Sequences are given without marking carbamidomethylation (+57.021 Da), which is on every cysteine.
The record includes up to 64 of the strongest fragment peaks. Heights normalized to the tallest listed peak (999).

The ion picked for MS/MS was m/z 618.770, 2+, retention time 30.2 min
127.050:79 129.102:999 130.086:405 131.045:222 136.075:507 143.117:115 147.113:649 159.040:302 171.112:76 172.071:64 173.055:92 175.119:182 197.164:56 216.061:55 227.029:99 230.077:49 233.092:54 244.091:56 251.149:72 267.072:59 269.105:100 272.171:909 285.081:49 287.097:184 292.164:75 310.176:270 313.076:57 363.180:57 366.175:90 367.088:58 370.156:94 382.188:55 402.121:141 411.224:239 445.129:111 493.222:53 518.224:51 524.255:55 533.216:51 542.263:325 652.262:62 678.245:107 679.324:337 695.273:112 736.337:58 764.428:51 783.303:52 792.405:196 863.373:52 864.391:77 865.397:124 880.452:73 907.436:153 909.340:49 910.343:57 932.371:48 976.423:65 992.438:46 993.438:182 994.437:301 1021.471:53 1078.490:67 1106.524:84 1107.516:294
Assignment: [Carbamyl]-DGNDLHMTYK
ID confidence: very likely
Mods: carbamylation on the N-terminus; Elemental formula: C51H77N15O19S; Matched intensity: 62%; Bonds covered: 9 of 9; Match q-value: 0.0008; Protein match: DnaJ homolog subfamily A member 2 (DNAJA2, O60884); Taxon: Homo sapiens; Measured neutral mass: 1235.525 Da; Order not fixed by the main ion series: none
Peak labels: 129.102 y1-H2O, 130.086 y1-NH3, 131.045 a1, 136.075 immonium Y, 147.113 y1, 159.040 b1, 172.071 internal GN, 216.061 b2, 230.077 internal ND, 251.149 internal LH, 269.105 internal HM, 287.097 internal GND, 292.164 y2-H2O, 310.176 y2, 313.076 b3-NH3, 366.175 internal DLH, 370.156 internal HMT, 382.188 internal LHM, 411.224 y3, 445.129 b4, 524.255 y4-H2O, 533.216 internal HMTY, 542.263 y4, 678.245 b6-NH3, 679.324 y5, 695.273 b6, 792.405 y6, 907.436 y7, 909.340 b8-H2O, 910.343 b8-NH3, 1021.471 y8, 1078.490 y9

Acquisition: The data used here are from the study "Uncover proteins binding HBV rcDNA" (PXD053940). The biological material was derived from Homo sapiens. Conditions of this sample: strain: HepG2-NTCP-K7; material: cell extract; time: 5 min; extract: streptavidin bead pull-down, urea elution. Enzymatic digestion was performed using trypsin. Measured on Orbitrap Exploris 480 (HCD).